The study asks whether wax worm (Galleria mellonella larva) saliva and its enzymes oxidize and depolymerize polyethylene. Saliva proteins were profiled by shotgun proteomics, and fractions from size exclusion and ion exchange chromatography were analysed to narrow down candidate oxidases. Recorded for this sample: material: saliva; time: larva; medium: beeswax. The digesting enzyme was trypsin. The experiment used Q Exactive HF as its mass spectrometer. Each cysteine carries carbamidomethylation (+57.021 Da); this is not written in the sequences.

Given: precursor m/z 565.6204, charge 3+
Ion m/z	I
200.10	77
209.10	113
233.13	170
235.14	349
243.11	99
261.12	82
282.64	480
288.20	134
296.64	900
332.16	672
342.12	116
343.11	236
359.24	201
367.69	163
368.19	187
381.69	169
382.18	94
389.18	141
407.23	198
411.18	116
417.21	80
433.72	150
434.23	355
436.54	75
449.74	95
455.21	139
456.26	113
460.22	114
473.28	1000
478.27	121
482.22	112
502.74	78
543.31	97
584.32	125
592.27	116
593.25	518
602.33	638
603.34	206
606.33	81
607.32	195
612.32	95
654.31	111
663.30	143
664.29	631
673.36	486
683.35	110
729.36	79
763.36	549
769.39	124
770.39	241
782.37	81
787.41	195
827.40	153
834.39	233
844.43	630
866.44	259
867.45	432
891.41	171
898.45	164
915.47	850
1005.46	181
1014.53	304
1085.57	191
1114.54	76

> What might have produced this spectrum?
QACIHAVAGNAENALR
Confidence: high, 99%

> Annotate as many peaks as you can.
- b2, 200.10
- HA internal, 209.10
- AGN internal, 243.11
- y2, 288.20
- b5-H2O++, 296.64
- b6-H2O++, 332.16
- b3-H2O, 342.12
- b3-NH3, 343.11
- y3, 359.24
- b7-H2O++, 381.69
- b7-NH3++, 382.18
- CIH internal, 411.18
- b8-H2O++, 417.21
- b4-H2O, 455.21
- y4-NH3, 456.26
- y4, 473.28
- ACIH internal, 482.22
- b10-H2O++, 502.74
- y5-H2O, 584.32
- b5-H2O, 592.27
- b5-NH3, 593.25
- y5, 602.33
- b6-H2O, 663.30
- b6-NH3, 664.29
- y6, 673.36
- b7-NH3, 763.36
- y7-NH3, 770.39
- y7, 787.41
- y8-NH3, 827.40
- b8-NH3, 834.39
- y8, 844.43
- b9-NH3, 891.41
- y9-NH3, 898.45
- y9, 915.47
- b10-NH3, 1005.46
- y10, 1014.53
- y11, 1085.57

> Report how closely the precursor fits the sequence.
The mass error is +4.4 ppm, as the calculated m/z is 565.6179.

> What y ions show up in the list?
y2, y3, y4, y5, y6, y7, y8, y9, y10 and y11.

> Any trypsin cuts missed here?
No missed sites.

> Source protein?
Apolipophorin (Q68YP1), residues 1162 to 1177; the same sequence is also encoded elsewhere (other genes: 1).